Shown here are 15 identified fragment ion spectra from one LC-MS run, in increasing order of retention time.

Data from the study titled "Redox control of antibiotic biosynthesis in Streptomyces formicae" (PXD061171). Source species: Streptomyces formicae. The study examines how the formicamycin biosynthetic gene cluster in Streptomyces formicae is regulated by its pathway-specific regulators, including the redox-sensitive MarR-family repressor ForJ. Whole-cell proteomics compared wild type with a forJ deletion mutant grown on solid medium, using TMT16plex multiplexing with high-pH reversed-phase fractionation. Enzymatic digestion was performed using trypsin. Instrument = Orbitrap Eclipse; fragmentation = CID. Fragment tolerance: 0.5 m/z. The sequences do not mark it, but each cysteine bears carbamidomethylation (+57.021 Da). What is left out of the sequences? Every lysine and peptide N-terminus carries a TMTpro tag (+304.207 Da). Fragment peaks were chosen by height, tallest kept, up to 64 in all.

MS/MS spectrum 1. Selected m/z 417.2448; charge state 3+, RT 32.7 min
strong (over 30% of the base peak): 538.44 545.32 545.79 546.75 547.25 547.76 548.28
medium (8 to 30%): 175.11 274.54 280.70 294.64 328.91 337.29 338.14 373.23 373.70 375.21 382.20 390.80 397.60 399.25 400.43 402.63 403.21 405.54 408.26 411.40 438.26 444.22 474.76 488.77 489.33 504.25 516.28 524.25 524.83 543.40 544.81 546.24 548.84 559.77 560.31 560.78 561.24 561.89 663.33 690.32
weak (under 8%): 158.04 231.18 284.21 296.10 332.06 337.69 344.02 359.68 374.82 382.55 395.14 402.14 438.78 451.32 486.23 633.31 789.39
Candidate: RVGEETVR
Confidence: 99%
Peak annotations: 538.44 (b7^2), 504.25 (y4), 488.77 (b6^2), 175.11 (y1), 411.40 (parent-H2O^3), 375.21 (y3), 438.26 (b5^2), 280.70 (b2^2), 543.40 (b2-NH3), 373.70 (b4^2), 560.31 (b2), 690.32 (y6), 158.04 (y1-NH3), 486.23 (y4-H2O), 633.31 (y5), 231.18 (b1^2), 789.39 (y7), 395.14 (y7^2)

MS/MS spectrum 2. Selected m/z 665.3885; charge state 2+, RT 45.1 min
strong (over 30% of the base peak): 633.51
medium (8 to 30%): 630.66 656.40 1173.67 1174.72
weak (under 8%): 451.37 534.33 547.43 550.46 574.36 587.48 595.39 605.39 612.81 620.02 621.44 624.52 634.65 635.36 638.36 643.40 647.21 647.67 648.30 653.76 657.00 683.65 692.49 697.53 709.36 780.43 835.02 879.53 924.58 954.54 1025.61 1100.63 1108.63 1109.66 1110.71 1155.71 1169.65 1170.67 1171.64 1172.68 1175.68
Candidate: AM[+15.9949]DAAVK
Confidence: 90%
Peak annotations: 656.40 (parent-H2O^2), 692.49 (y4), 638.36 (b3), 451.37 (y1), 879.53 (b6), 621.44 (y3), 550.46 (y2), 780.43 (b5), 709.36 (b4)

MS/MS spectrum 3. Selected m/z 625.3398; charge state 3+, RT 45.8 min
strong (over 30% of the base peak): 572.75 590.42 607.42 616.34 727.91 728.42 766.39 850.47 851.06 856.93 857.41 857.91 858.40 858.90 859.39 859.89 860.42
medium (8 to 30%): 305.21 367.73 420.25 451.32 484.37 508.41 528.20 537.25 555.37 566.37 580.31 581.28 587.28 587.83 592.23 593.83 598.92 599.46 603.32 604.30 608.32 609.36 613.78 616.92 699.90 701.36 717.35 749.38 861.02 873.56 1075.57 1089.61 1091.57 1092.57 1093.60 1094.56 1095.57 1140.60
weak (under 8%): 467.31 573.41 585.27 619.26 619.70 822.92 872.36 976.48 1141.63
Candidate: DSARPLSAAPGAVSDR
Confidence: 85%
Close rivals: something unlisted [15%]
Peak annotations: 850.47 (b15^2), 727.91 (y15^2), 420.25 (b1), 367.73 (b4^2), 1140.60 (y12), 699.90 (b12^2), 587.28 (b9^2 or y6-NH3), 701.36 (y7), 749.38 (b13^2), 604.30 (y6), 717.35 (b4-NH3), 1141.63 (y12 isotope), 619.70 (parent-H2O^3)

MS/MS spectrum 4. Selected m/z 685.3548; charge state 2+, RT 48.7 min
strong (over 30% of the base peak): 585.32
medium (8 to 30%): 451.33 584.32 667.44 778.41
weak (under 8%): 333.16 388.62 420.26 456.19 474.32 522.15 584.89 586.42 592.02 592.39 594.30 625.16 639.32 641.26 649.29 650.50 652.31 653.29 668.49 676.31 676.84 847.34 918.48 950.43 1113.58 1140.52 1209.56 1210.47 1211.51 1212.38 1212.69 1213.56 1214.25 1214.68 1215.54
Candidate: DGDLAAAYNR
Confidence: 90%
Peak annotations: 778.41 (y7), 950.43 (y9), 592.39 (b3), 420.26 (b1), 918.48 (b7), 676.31 (parent-H2O^2)

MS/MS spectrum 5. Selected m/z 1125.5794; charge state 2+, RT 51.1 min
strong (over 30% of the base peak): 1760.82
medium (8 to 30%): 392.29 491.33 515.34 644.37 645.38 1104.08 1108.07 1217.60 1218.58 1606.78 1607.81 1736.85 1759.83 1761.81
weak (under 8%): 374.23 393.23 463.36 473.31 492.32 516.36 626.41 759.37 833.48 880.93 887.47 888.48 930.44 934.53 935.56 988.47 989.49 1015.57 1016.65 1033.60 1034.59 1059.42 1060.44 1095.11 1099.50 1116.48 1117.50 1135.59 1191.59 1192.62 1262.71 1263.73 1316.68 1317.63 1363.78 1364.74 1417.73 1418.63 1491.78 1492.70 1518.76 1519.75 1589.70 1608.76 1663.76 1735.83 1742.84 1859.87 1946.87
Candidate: SVPGSTTVTGATGADEPAATR
Confidence: 99%
Peak annotations: 644.37 (y6), 1759.83 (y19), 491.33 (b2), 1606.78 (b15), 515.34 (y5), 645.38 (b4), 392.29 (b1), 1217.60 (y13), 1033.60 (b8), 1742.84 (y19-NH3), 988.47 (y10), 492.32 (b2 isotope), 1034.59 (b8 isotope), 463.36 (a2), 989.49 (y10 isotope), 1735.83 (b16), 473.31 (b2-H2O), 516.36 (y5 isotope), 887.47 (y9), 626.41 (y6-H2O), 1262.71 (b11), 1417.73 (y15), 1015.57 (b8-H2O), 1316.68 (y14), 934.53 (b7), 1099.50 (y12-NH3), 1363.78 (b12), 1059.42 (y11), 759.37 (y7), 393.23 (b1 isotope), 1191.59 (b10), 833.48 (b6), 1192.62 (b10 isotope), 1518.76 (y16), 1491.78 (b14)

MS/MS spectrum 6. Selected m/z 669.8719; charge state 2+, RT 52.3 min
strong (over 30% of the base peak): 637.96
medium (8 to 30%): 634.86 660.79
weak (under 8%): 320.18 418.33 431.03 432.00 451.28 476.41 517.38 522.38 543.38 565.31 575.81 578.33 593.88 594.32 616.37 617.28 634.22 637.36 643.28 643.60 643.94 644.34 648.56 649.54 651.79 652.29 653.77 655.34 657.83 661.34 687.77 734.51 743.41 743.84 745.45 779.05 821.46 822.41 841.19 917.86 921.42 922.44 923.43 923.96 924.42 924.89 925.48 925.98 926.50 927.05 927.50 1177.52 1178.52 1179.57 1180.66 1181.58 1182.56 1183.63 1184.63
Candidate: LVVEQM[+15.9949]SGR
Confidence: 90%
Peak annotations: 660.79 (parent-H2O^2), 745.45 (b4), 517.38 (b2), 418.33 (b1)

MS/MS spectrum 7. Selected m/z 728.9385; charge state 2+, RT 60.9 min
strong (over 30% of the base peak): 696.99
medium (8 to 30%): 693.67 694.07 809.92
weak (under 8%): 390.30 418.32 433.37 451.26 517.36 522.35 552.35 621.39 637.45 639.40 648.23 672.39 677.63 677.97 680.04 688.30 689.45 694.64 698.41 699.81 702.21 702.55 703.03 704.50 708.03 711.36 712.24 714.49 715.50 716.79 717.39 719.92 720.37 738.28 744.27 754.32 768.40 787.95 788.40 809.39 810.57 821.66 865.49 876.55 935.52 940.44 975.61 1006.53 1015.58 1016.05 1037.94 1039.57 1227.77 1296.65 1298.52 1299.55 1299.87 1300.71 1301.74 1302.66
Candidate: LVGDM[+15.9949]VAK
Confidence: 90%
Peak annotations: 689.45 (b4), 451.26 (y1), 719.92 (parent-H2O^2), 1039.57 (y7), 418.32 (b1), 865.49 (y5-H2O), 517.36 (b2), 1006.53 (b7), 768.40 (y4), 940.44 (y6), 522.35 (y2), 935.52 (b6)

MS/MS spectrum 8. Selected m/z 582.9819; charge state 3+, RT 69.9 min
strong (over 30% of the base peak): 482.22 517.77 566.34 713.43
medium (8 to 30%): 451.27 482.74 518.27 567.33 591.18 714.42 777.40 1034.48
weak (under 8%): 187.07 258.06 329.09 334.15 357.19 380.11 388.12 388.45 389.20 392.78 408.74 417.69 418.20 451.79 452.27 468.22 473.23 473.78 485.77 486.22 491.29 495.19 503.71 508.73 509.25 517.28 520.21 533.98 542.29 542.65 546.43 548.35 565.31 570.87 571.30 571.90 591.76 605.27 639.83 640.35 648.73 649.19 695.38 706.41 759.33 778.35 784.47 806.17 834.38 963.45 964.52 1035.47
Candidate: WGGTAGEAFDK
Confidence: 99%
Peak annotations: 517.77 (b8^2), 566.34 (y2), 482.22 (b7^2), 713.43 (y3), 451.27 (y1), 1034.48 (b8), 714.42 (y3 isotope), 777.40 (b5), 591.18 (b9^2 or y9-H2O^2), 567.33 (y2 isotope), 648.73 (b10^2), 963.45 (b7), 508.73 (b8-H2O^2), 417.69 (b6^2), 392.78 (y4^2), 357.19 (y3^2), 784.47 (y4), 491.29 (b1), 639.83 (b10-H2O^2), 473.23 (b7-H2O^2), 1035.47 (b8 isotope), 695.38 (y3-H2O), 964.52 (b7 isotope), 778.35 (b5 isotope), 706.41 (b4), 485.77 (y6^2), 834.38 (b6)

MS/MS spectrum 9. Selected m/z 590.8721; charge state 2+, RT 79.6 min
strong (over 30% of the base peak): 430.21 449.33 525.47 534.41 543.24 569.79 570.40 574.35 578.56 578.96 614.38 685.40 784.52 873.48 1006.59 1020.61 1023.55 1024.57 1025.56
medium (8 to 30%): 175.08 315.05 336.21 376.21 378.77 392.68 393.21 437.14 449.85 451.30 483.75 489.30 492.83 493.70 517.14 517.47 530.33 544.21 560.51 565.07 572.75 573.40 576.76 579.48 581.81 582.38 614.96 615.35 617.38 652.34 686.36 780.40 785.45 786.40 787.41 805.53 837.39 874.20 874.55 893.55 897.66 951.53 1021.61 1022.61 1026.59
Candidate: ALAGYLLR
Confidence: 90%
Peak annotations: 1006.59 (b7), 893.55 (b6), 560.51 (b3), 581.81 (parent-H2O^2), 780.40 (b5), 805.53 (y7), 376.21 (b1), 617.38 (b4), 489.30 (b2), 175.08 (y1)

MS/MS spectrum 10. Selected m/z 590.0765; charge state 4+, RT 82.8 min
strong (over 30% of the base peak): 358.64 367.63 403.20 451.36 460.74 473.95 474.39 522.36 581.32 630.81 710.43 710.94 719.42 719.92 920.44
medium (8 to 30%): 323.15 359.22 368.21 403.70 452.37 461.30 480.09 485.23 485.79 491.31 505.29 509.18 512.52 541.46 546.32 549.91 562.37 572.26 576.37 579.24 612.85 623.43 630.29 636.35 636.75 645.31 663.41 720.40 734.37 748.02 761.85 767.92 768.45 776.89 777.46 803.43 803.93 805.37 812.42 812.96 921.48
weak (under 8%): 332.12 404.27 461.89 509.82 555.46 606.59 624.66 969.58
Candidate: AEASAADPYAALDLATAK
Confidence: 99%
Peak annotations: 451.36 (y1), 719.42 (y11^2), 920.44 (b7), 522.36 (y2), 452.37 (y1 isotope), 776.89 (y12^2), 623.43 (y3), 663.41 (b4), 921.48 (b7 isotope), 576.37 (b3), 734.37 (b5), 812.42 (y13^2), 805.37 (b6), 505.29 (b2), 332.12 (b4^2)

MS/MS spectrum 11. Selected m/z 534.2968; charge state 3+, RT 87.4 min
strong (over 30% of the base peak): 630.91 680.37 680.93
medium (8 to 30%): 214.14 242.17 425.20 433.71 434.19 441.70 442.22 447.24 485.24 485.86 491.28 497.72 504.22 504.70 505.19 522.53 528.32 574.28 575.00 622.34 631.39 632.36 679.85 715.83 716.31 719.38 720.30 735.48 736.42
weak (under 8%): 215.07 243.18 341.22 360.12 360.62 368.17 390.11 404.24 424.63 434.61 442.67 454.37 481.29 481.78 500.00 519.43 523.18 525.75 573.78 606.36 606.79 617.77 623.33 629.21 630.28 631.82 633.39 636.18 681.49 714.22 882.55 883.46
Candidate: LGFLFSGQGSQR
Confidence: 90%
Peak annotations: 735.48 (b4), 485.24 (b6^2), 736.42 (b4 isotope), 447.24 (y4), 433.71 (y8^2), 719.38 (y7), 622.34 (b3), 528.32 (parent-H2O^3), 606.36 (b9^2), 360.12 (y7^2), 882.55 (b5), 623.33 (b3 isotope)

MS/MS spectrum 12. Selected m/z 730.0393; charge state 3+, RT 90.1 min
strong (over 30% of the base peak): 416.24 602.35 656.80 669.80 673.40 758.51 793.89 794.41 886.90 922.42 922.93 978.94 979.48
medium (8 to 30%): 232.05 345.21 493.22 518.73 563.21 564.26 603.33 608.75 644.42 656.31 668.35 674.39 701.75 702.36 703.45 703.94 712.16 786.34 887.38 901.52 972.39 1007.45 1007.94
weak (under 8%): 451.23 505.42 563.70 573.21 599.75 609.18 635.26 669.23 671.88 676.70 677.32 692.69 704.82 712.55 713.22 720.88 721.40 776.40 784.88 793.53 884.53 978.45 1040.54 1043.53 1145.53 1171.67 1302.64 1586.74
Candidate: TVYTDTCAADLAWALGR
Confidence: 99%
Peak annotations: 793.89 (b12^2), 922.42 (b14^2), 978.94 (b15^2), 758.51 (b11^2), 602.35 (y5), 886.90 (b13^2), 416.24 (y4), 673.40 (y6), 644.42 (b9^2), 1007.45 (b16^2), 232.05 (y2), 345.21 (y3), 901.52 (y8), 603.33 (y5 isotope), 608.75 (b8^2), 668.35 (b3), 972.39 (y9), 674.39 (y6 isotope), 493.22 (b6^2), 786.34 (y7), 656.31 (y6-NH3), 451.23 (y8^2), 1043.53 (y10), 784.88 (b12-H2O^2), 669.23 (b3 isotope), 1145.53 (b7), 505.42 (b2), 884.53 (b5), 1586.74 (b12), 599.75 (b8-H2O^2), 635.26 (b9-H2O^2)

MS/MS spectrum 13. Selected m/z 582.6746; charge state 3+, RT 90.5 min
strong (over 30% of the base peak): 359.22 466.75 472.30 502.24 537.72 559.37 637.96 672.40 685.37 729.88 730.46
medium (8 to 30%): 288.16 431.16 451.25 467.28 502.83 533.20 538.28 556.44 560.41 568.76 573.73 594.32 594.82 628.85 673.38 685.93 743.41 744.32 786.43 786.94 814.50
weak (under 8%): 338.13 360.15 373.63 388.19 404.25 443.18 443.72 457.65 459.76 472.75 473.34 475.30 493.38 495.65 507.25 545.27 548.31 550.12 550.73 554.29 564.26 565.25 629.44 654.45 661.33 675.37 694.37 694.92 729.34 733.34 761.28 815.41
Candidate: AVAEADAAALSLALR
Confidence: 99%
Peak annotations: 537.72 (b9^2), 502.24 (b8^2), 637.96 (b11^2), 729.88 (b13^2), 559.37 (y5), 466.75 (b7^2), 472.30 (y4), 672.40 (y6), 359.22 (y3), 288.16 (y2), 594.32 (b10^2), 685.93 (y14^2), 743.41 (y7), 786.43 (b14^2), 628.85 (b11-H2O^2), 560.41 (y5 isotope), 814.50 (y8), 673.38 (y6 isotope), 744.32 (y7 isotope), 694.37 (b12^2), 360.15 (y3 isotope), 675.37 (b4), 815.41 (y8 isotope), 654.45 (y6-H2O), 475.30 (b2)

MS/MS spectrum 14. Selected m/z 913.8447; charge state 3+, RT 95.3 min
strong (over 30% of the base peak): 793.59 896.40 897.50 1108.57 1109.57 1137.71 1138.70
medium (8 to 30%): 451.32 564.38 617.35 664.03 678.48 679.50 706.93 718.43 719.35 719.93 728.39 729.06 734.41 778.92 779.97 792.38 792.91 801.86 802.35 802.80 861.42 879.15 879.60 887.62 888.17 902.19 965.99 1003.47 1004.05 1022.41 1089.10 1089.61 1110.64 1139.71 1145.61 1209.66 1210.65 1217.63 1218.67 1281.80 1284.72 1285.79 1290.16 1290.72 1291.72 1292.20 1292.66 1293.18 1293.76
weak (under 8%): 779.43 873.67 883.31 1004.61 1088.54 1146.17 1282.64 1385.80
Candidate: AVVGIEAGTDHTFPFTIDIK
Confidence: 90%
Peak annotations: 1137.71 (y7), 1138.70 (y7 isotope), 719.35 (b12-H2O^2), 564.38 (y2), 792.91 (b13-H2O^2), 1284.72 (y8), 728.39 (b12^2), 801.86 (b13^2), 451.32 (y1), 1285.79 (y8 isotope), 679.50 (y3), 1217.63 (b10), 1218.67 (b10 isotope), 792.38 (y4), 1088.54 (b18^2), 1385.80 (y9), 873.67 (b6)

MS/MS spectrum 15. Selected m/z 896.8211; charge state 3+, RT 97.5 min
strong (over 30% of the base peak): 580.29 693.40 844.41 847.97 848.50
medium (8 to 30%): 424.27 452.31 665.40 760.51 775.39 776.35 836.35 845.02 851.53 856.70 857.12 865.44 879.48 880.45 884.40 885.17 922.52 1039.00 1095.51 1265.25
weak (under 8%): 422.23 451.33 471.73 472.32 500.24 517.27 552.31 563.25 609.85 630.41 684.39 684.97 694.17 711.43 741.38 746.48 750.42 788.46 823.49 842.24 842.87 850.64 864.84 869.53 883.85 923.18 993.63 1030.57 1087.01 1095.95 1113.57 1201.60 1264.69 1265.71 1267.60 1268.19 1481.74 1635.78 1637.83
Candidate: AGLCHVLYGTDGFAPVLLPLDR
Confidence: 90%
Peak annotations: 848.50 (b13^2), 865.44 (y16-NH3^2 or y16-H2O^2), 1095.51 (b18^2), 922.52 (y8), 884.40 (b14^2), 775.39 (b12^2), 1039.00 (b17^2), 500.24 (y4), 746.48 (b11^2), 471.73 (b6^2), 422.23 (b5^2), 993.63 (y9), 609.85 (b8^2)